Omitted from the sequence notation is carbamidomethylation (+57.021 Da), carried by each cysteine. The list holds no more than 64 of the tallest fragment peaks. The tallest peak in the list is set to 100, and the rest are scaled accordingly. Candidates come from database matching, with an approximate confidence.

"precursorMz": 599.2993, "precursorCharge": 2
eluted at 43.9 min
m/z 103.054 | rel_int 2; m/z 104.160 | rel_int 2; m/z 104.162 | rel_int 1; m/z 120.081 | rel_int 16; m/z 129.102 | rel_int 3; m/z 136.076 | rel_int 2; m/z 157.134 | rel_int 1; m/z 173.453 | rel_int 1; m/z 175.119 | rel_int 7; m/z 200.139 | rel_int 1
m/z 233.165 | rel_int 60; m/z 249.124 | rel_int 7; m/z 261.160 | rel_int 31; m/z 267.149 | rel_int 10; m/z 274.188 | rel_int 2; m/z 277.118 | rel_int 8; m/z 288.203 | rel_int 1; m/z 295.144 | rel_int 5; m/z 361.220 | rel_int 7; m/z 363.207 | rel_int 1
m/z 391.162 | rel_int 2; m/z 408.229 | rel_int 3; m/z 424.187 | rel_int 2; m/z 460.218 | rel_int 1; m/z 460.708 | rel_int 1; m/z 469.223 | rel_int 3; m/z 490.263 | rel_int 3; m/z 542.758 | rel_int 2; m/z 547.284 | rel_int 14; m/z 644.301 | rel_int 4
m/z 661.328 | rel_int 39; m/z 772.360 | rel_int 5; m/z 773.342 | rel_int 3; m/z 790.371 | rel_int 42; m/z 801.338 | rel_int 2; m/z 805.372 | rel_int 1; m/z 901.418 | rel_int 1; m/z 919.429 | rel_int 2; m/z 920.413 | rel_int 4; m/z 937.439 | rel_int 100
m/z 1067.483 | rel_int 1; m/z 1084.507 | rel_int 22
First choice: IFFENGESVR [0.99]
PTMs: none; Monoisotopic mass: 1196.5826 Da; Error: +1.2 ppm; Bonds covered: 9 of 9; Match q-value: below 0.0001; Source protein: Transcription termination/antitermination protein NusG (nusG, A0AA86ALL8); Residues whose order the peaks leave open: none
Marked peaks:
  175.119 y1+ +R
  274.188 y2+ +V
  361.220 y3+ +S
  490.263 y4+ +E
  547.284 y5+ +G
  661.328 y6+ +N
  790.371 y7+ +E
  937.439 y8+ +F
  469.223 y8++
  1084.507 y9+ +F
  542.758 y9++
  261.160 b2+ +IF
  408.229 b3+ +F
  644.301 y6-NH3+
  772.360 y7-H2O+
  773.342 y7-NH3+
  919.429 y8-H2O+
  920.413 y8-NH3+
  460.218 y8-H2O++
  460.708 y8-NH3++
  1067.483 y9-NH3+
  233.165 a2+
  249.124 FE-CO internal
  267.149 FF-CO internal
  277.118 FE internal
  295.144 FF internal
  391.162 FEN internal
  424.187 FFE internal
  120.081 imm(F)

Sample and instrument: Species listed for the study: Sulfurospirillum multivorans and Sulfurospirillum cavolei NBRC 109482. The peptides result from digestion with trypsin. The spectra come from Orbitrap Fusion, and fragmentation was by HCD.